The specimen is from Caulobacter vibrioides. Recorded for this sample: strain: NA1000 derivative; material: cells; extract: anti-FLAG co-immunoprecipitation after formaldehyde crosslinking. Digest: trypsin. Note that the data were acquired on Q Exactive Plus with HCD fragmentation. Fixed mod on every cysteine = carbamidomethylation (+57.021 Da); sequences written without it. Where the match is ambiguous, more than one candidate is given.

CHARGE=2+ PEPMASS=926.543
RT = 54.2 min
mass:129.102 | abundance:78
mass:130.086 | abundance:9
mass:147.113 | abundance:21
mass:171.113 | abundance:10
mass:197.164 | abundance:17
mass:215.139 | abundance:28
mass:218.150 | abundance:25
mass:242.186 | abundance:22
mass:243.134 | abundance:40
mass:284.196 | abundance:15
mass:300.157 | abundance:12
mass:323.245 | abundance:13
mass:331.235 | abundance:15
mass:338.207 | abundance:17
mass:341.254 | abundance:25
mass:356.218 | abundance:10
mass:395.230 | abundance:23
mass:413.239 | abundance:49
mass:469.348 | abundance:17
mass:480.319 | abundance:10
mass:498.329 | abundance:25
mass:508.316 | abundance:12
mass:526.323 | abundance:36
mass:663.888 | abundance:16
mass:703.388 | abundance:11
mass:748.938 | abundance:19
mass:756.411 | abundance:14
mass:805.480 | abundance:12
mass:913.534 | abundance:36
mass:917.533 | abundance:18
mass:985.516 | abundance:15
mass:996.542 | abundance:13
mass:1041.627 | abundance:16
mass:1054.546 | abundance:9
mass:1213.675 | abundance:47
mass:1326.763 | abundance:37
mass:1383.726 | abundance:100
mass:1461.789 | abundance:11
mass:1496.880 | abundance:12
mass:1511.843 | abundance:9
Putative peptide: ELLGIIGDKPITAAELAK
How sure: confident
Chemical formula: C84H146N20O26
Calculated mass: 1851.0717 Da
Intensity explained: 68%
Backbone bonds with an ion: 10 of 17
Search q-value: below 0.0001
Residues whose order the peaks leave open: E1-L2, G7-D8, P10-E15
Peak assignments:
ion	m/z
y1	147.11
y2	218.15
y3	331.24
y9	913.53
y10	1041.63
y12	1213.68
y13	1326.76
y13^2	663.89
y15	1496.88
y15^2	748.94
y16^2	805.48
b2	243.13
b3	356.22
b4	413.24
b5	526.32
y1-18	129.10
y1-17	130.09
b3-18	338.21
b4-18	395.23
b5-18	508.32
a2	215.14
a5	498.33
parent-18^2	917.53
int LG	171.11
int LLG	284.20